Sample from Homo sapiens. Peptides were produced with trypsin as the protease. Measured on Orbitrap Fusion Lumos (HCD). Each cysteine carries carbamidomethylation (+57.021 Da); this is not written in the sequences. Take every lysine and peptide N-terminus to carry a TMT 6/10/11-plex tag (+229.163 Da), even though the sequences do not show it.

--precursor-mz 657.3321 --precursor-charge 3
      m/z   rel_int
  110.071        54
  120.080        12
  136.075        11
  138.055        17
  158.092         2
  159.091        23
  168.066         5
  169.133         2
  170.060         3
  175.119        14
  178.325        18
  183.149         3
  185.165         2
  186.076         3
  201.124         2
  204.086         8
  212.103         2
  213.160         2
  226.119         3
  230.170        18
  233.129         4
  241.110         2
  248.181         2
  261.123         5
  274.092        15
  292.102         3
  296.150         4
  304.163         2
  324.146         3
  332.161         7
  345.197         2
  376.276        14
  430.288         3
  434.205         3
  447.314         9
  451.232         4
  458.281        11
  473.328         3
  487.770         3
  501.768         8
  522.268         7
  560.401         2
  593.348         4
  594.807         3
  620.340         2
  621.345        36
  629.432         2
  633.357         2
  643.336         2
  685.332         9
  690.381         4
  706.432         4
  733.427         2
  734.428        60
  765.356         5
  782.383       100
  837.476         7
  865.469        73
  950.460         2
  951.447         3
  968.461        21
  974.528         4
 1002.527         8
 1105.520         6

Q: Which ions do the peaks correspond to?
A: y1 +R = 175.119 | y2 +E = 304.163 | y3 +F = 451.232 | y3²⁺ = 226.119 | y4 +A = 522.268 | y5 +Y = 685.332 | y6 +P = 782.383 | y7 +W = 968.461 | y8 +H = 1105.520 | b1 +D = 345.197 | b2 +L = 458.281 | b3 +Y = 621.345 | b4 +L = 734.428 | b5 +M = 865.469 | b6 +H = 1002.527 | b6²⁺ = 501.768 | b7²⁺ +W = 594.807 | b8²⁺ +P = 643.336 | y1-NH3 = 158.092 | y3-NH3 = 434.205 | y6-NH3 = 765.356 | y7-H2O = 950.460 | a2 = 430.288 | a3 = 593.348 | a4 = 706.432 | a5 = 837.476 | a6 = 974.528 | internal PY-CO = 233.129 | internal PY = 261.123 | internal HW-CO = 296.150 | internal HW = 324.146 | internal PYA = 332.161 | imm H = 110.071 | imm F = 120.080 | imm Y = 136.075 | imm W = 159.091 | cleaved tag = 230.170

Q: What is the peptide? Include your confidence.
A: DLYLMHWPYAFER (99%)

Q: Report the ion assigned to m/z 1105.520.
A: The peak at m/z 1105.520 is the ion y8, which here means the last 8 residues (HWPYAFER), charge 1+.